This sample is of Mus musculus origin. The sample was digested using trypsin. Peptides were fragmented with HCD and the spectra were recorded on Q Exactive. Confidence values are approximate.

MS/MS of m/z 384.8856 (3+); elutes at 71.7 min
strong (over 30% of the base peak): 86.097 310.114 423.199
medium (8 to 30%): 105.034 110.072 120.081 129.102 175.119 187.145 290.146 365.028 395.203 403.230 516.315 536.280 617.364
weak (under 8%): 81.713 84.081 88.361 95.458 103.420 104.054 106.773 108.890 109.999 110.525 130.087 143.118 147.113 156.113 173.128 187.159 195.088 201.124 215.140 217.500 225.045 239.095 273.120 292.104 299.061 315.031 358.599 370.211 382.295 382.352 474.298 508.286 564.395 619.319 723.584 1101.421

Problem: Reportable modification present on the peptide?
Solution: None.

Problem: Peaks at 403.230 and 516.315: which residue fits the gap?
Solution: The residue matching the gap of 113.085 is leucine or isoleucine (L/I), residue mass 113.084.

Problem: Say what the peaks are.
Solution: 86.097 L/I immonium | 423.199 b4 | 310.114 b3 | 175.119 y1 | 403.230 y3 | 617.364 y5 | 187.145 int. IT-28 | 516.315 y4 | 110.072 H immonium | 395.203 a4 | 536.280 b5 | 290.146 y2 | 195.088 b2 | 215.140 int. IT | 292.104 b3-18 | 273.120 y2-17 | 619.319 b6-18 | 508.286 a5

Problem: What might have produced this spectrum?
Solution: HGDIITIIDR
Confidence: very strong
Alternative assignments: none

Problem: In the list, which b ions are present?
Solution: b2, b3, b4 and b5.

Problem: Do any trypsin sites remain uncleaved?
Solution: Count: 0.

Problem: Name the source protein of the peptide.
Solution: Proliferation marker protein Ki-67 (Mki67, E9PVX6), residues 84 to 93.

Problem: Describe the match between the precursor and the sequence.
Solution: +4.4 ppm, based on a calculated m/z of 384.8839.